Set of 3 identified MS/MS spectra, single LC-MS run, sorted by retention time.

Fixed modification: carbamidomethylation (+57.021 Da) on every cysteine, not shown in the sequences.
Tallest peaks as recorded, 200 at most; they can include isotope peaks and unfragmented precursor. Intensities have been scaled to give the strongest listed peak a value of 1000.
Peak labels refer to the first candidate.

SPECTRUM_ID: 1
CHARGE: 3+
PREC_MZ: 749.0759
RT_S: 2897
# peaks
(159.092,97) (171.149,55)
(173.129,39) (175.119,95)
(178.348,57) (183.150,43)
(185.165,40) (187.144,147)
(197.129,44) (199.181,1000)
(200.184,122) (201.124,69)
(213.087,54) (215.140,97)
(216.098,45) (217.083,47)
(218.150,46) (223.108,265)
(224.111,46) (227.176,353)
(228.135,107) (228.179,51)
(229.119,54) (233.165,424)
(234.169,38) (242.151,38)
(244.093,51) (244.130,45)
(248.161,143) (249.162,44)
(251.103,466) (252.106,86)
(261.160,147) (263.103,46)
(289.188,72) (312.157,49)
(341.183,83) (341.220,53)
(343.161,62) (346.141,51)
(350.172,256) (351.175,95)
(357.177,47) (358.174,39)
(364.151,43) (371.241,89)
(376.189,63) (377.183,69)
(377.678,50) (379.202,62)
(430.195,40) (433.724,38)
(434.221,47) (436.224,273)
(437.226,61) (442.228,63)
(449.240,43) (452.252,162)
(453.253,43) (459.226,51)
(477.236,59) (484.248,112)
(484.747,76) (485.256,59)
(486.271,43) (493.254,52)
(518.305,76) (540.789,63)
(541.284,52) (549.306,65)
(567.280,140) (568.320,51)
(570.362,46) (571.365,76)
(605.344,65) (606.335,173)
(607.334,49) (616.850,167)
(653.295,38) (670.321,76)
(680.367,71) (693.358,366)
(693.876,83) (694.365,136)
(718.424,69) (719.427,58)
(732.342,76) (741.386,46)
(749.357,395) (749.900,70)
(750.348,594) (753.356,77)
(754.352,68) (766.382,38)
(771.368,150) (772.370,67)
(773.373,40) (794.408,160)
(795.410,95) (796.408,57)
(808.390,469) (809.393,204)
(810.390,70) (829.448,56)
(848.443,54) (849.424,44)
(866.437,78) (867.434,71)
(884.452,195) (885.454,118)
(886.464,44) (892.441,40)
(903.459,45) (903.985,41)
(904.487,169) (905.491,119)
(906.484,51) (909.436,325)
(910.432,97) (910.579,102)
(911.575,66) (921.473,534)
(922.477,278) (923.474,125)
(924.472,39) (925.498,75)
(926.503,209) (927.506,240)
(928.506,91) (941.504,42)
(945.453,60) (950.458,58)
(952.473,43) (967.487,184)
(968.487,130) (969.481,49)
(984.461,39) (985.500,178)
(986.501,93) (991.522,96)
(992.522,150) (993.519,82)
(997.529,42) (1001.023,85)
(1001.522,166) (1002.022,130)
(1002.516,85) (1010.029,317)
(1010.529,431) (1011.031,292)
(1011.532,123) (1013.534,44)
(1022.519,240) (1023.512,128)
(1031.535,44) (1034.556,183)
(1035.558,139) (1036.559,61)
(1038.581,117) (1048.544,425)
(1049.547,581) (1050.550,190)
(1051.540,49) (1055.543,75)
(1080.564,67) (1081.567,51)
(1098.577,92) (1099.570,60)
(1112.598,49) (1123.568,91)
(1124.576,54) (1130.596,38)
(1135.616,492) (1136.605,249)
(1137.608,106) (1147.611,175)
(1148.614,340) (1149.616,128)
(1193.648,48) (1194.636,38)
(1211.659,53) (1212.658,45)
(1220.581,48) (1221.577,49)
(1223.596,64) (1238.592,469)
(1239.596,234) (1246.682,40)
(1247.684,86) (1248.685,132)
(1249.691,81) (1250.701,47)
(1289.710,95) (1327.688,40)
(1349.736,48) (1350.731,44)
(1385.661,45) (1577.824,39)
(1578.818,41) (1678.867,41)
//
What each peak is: 248.161 -> y_2, 379.202 -> y_3, 436.224 -> y_4, 549.306 -> y_5, 606.335 -> y_6, 693.358 -> y_7, 808.390 -> y_8, 921.473 -> y_9, 1034.556 -> y_10, 1135.616 -> y_11, 1248.685 -> y_12, 1349.736 -> y_13, 1577.824 -> y_15, 1678.867 -> y_16, 903.985 -> y_17(2+), 1010.029 -> y_19(2+), 227.176 -> b_2, 997.529 -> b_9, 1211.659 -> b_11, 903.459 -> y_9-H2O, 1001.023 -> y_19-H2O(2+), 1001.522 -> y_19-NH3(2+), 1193.648 -> b_11-H2O, 1194.636 -> b_11-NH3, 925.498 -> b_18-NH3(2+), 199.181 -> a_2, 228.135 -> int(GIG), 341.183 -> int(PDK), 442.228 -> int(PDKT), 670.321 -> int(PDKTNN), 200.184 -> a_2 13C, 228.179 -> b_2 13C, 249.162 -> y_2 13C, 437.226 -> y_4 13C, 607.334 -> y_6 13C, 694.365 -> y_7 13C, 809.393 -> y_8 13C, 810.390 -> y_8 13C2, 922.477 -> y_9 13C, 923.474 -> y_9 13C2, 924.472 -> y_9 13C3, 1002.022 -> y_19-NH3(2+) 13C, 1002.516 -> y_19-NH3(2+) 13C2, 1010.529 -> y_19(2+) 13C, 1011.031 -> y_19(2+) 13C2, 1011.532 -> y_19(2+) 13C3, 1035.558 -> y_10 13C, 1036.559 -> y_10 13C2, 1212.658 -> b_11 13C, 1249.691 -> y_12 13C, 1250.701 -> y_12 13C2, 1350.731 -> y_13 13C, 1578.818 -> y_15 13C
Candidates, best first:
1) IIPDKTNNTLTIIDSGIGMTK (confidence 99%)
Theoretical neutral mass: 2244.2035 Da
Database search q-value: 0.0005
Precursor neutral mass: 2244.206 Da

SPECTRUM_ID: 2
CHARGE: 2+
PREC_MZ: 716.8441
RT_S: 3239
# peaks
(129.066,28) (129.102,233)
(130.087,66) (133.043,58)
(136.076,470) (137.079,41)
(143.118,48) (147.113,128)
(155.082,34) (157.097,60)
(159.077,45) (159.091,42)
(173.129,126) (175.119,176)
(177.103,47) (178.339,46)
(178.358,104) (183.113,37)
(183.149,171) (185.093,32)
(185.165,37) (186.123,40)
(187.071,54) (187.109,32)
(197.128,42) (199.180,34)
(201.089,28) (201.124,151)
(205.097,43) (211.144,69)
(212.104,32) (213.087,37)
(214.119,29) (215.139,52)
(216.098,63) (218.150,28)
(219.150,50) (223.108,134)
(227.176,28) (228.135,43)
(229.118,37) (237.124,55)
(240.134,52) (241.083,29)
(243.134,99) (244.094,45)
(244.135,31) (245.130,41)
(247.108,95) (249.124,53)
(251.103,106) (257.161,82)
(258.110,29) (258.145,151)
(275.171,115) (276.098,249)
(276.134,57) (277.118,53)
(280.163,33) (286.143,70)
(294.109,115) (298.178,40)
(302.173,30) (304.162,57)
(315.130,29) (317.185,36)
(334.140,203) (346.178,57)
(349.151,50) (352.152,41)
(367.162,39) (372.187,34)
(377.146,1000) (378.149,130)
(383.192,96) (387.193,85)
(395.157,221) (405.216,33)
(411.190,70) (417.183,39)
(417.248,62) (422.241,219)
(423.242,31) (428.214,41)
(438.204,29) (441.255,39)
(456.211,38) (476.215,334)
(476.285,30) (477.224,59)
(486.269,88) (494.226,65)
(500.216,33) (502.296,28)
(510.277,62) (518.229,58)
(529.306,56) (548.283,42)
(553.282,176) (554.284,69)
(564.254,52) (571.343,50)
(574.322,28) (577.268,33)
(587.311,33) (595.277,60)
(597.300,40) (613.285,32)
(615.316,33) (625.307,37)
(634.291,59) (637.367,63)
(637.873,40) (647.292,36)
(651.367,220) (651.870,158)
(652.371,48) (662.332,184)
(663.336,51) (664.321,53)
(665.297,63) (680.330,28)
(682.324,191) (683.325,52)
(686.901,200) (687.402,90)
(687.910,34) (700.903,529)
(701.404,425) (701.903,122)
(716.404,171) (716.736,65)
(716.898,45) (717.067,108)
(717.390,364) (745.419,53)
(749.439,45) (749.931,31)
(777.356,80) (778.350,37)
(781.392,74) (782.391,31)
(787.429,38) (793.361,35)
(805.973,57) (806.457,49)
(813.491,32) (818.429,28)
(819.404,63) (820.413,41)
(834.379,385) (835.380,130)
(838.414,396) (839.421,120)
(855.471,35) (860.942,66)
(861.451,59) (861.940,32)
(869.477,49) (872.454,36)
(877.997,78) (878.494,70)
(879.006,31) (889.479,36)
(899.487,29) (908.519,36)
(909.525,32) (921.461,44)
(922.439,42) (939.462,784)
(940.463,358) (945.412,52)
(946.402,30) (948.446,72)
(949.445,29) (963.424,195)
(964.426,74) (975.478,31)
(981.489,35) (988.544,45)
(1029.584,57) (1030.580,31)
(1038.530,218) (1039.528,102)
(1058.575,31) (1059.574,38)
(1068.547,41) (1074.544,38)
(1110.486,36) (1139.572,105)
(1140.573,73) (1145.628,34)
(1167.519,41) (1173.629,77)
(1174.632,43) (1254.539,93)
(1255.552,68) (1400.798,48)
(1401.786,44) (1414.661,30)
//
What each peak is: 147.113 -> y_1, 275.171 -> y_2, 422.241 -> y_3, 553.282 -> y_4, 682.324 -> y_5, 781.392 -> y_6, 838.414 -> y_7, 939.462 -> y_8, 1038.530 -> y_9, 1139.572 -> y_10, 294.109 -> b_2, 395.157 -> b_3, 494.226 -> b_4, 595.277 -> b_5, 129.102 -> y_1-H2O, 130.087 -> y_1-NH3, 257.161 -> y_2-H2O, 258.145 -> y_2-NH3, 405.216 -> y_3-NH3, 665.297 -> y_5-NH3, 922.439 -> y_8-NH3, 276.098 -> b_2-H2O, 377.146 -> b_3-H2O, 476.215 -> b_4-H2O, 577.268 -> b_5-H2O, 367.162 -> a_3, 157.097 -> int(GV), 159.077 -> int(TG), 173.129 -> int(TV-CO), 183.113 -> int(TV-H2O), 201.124 -> int(TV), 229.118 -> int(VE), 276.134 -> int(FQ), 286.143 -> int(GVE), 302.173 -> int(TVT), 417.183 -> int(GVEM), 136.076 -> immonium Y, 137.079 -> immonium Y 13C, 378.149 -> b_3-H2O 13C, 423.242 -> y_3 13C, 554.284 -> y_4 13C, 683.325 -> y_5 13C, 782.391 -> y_6 13C, 839.421 -> y_7 13C, 940.463 -> y_8 13C, 1039.528 -> y_9 13C, 1140.573 -> y_10 13C
Candidates, best first:
1) [+43.0058]-SYTVTGVEMFQK (confidence 90%)
Theoretical neutral mass: 1431.6704 Da
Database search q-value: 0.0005
Precursor neutral mass: 1431.674 Da

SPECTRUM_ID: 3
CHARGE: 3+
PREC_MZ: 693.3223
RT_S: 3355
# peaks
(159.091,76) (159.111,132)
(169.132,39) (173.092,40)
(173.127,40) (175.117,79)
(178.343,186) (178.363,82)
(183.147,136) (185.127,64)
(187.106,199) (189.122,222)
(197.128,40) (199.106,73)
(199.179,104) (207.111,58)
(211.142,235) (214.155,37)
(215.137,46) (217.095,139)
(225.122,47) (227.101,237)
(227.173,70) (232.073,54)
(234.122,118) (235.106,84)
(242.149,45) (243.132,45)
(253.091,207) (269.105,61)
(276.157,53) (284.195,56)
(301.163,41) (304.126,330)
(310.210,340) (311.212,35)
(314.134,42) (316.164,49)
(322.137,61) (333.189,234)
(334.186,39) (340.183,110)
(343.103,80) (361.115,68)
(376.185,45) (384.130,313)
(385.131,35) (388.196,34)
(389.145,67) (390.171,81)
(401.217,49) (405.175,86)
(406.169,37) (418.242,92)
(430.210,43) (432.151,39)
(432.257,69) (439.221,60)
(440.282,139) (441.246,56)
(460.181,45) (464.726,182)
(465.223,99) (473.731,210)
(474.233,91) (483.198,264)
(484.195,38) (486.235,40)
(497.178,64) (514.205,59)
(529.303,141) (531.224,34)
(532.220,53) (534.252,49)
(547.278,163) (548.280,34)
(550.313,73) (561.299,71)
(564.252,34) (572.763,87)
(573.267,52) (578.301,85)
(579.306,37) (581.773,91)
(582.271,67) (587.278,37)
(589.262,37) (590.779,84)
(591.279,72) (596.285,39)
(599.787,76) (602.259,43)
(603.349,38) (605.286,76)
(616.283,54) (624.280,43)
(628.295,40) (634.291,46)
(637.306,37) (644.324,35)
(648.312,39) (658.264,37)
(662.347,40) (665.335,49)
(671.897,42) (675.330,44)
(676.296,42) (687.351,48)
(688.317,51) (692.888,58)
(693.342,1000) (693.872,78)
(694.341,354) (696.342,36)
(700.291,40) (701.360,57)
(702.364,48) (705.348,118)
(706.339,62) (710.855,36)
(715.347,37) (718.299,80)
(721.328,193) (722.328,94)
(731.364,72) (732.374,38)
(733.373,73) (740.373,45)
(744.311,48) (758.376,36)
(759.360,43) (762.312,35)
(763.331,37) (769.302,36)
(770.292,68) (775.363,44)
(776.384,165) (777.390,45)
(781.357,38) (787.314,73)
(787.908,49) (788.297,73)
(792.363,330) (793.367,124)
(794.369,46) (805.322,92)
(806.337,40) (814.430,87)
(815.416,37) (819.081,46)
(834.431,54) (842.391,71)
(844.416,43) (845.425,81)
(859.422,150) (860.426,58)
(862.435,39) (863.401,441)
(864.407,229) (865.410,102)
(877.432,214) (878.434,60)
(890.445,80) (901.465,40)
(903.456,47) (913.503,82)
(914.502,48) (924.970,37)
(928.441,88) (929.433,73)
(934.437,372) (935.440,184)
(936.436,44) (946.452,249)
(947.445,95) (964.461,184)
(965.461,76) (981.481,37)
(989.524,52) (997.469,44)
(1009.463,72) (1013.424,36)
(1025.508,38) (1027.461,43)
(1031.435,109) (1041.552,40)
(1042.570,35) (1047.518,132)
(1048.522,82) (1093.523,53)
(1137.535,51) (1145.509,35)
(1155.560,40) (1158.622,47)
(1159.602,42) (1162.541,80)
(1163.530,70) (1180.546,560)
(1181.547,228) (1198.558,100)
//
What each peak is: 333.189 -> y_2, 432.257 -> y_3, 561.299 -> y_4, 721.328 -> y_5, 792.363 -> y_6, 863.401 -> y_7, 934.437 -> y_8, 1047.518 -> y_9, 637.306 -> y_11(2+), 859.422 -> y_14(2+), 361.115 -> b_3, 532.220 -> b_4, 718.299 -> b_5, 805.322 -> b_6, 316.164 -> y_2-NH3, 343.103 -> b_3-H2O, 514.205 -> b_4-H2O, 787.314 -> b_6-H2O, 788.297 -> b_6-NH3, 173.092 -> a_2, 314.134 -> int(SPE), 340.183 -> int(PEL), 389.145 -> int(CEV), 432.151 -> int(AACE), 460.181 -> int(ACEV), 159.091 -> immonium W, 722.328 -> y_5 13C, 793.367 -> y_6 13C, 794.369 -> y_6 13C2, 864.407 -> y_7 13C, 865.410 -> y_7 13C2, 935.440 -> y_8 13C, 936.436 -> y_8 13C2, 1048.522 -> y_9 13C
Candidates, best first:
1) EACK[+43.0058]WSPELAAACEVWK (confidence 90%)
Theoretical neutral mass: 2076.9397 Da
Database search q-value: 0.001
Protein match: Ribulose bisphosphate carboxylase large chain (rbcL, O03042)
Precursor neutral mass: 2076.945 Da

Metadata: The biological material was derived from Arabidopsis thaliana. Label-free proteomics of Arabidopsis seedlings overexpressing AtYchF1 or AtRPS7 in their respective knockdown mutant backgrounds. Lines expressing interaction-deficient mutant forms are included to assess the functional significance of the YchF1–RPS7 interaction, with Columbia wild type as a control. Conditions of this sample: material: whole seedlings; time: 11 days old. Protease: trypsin. Mass spectrometer: Orbitrap Fusion Lumos. Fragmentation method: HCD.